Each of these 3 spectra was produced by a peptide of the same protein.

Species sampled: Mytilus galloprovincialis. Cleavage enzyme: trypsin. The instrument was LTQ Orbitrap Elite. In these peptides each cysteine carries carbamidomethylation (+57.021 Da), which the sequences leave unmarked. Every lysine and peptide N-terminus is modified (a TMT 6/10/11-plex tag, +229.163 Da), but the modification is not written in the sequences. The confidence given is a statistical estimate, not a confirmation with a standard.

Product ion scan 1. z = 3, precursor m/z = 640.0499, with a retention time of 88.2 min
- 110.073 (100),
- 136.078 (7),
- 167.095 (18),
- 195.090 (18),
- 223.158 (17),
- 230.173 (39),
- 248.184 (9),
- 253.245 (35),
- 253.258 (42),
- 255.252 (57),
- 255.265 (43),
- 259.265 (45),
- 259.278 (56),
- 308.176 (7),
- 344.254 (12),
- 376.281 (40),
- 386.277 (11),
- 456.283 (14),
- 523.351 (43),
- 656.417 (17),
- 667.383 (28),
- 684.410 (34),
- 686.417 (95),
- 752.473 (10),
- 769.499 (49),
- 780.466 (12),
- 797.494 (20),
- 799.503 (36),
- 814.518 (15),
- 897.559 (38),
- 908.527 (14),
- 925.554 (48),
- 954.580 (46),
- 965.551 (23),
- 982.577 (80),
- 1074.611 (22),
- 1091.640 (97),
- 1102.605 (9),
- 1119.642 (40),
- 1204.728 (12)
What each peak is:
376.281 y1+
523.351 y2+
686.417 y3+
799.503 y4+
386.277 b1+
684.410 b4+
797.494 b5+
925.554 b6+
982.577 b7+
1119.642 b8+
456.283 b2-NH3+
667.383 b4-NH3+
780.466 b5-NH3+
908.527 b6-NH3+
965.551 b7-NH3+
1102.605 b8-NH3+
656.417 a4+
769.499 a5+
897.559 a6+
954.580 a7+
1091.640 a8+
167.095 int GH-CO
195.090 int GH
308.176 int GHI
110.073 immonium H
136.078 immonium Y
230.173 intact tag
Peptide: RSPNLQGHIYFK
Reliability: 0.90

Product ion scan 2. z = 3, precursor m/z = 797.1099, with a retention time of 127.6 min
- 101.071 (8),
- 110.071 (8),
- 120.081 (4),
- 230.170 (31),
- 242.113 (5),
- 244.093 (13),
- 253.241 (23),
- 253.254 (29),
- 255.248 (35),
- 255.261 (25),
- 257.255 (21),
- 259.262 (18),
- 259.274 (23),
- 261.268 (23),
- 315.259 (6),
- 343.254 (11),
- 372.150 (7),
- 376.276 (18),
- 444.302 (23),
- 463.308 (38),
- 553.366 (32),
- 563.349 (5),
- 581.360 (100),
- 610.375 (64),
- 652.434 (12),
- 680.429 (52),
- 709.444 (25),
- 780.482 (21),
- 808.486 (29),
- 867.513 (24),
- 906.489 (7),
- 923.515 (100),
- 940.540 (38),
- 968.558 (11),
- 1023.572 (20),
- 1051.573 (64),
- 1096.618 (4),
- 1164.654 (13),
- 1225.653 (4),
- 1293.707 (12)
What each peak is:
376.276 y1+
463.308 y2+
610.375 y3+
709.444 y4+
780.482 y5+
867.513 y6+
968.558 y7+
1096.618 y8+
1225.653 y9+
343.254 b1+
444.302 b2+
581.360 b3+
680.429 b4+
808.486 b5+
923.515 b6+
1051.573 b7+
1164.654 b8+
1293.707 b9+
563.349 b3-H2O+
906.489 b6-NH3+
315.259 a1+
553.366 a3+
652.434 a4+
1023.572 a7+
244.093 int QD
372.150 int QDQ
101.071 immonium Q
110.071 immonium H
120.081 immonium F
230.170 intact tag
Peptide: LTHVQDQLEQTSAVFSK
Reliability: 0.99

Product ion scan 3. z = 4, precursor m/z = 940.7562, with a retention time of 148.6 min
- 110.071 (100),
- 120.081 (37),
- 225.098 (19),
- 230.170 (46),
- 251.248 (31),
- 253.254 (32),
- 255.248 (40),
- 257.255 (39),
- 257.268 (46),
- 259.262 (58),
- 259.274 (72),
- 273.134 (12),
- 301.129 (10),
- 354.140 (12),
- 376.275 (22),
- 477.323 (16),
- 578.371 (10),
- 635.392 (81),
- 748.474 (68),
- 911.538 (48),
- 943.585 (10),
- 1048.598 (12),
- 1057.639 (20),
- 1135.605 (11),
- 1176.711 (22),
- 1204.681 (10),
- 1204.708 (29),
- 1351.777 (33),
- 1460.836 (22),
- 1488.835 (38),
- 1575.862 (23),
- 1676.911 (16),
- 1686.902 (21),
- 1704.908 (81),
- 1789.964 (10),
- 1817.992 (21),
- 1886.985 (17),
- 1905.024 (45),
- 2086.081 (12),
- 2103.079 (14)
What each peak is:
376.275 y1+
477.323 y2+
578.371 y3+
635.392 y4+
748.474 y5+
911.538 y6+
1048.598 y7+
1057.639 b5+
1204.708 b6+
1351.777 b7+
1488.835 b8+
1575.862 b9+
1704.908 b10+
1817.992 b11+
1905.024 b12+
1686.902 b10-H2O+
2086.081 b14-NH3+
1176.711 a6+
1460.836 a8+
1676.911 a10+
225.098 int HS
273.134 int HY-CO
301.129 int HY
354.140 int HSE
110.071 immonium H
120.081 immonium F
230.170 intact tag
Peptide: NLKENFFHSEISPTFFVESHYIGTTK
Reliability: 0.99

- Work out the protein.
  Vitellogenin (MGAL_10B083961, A0A8B6F3S5).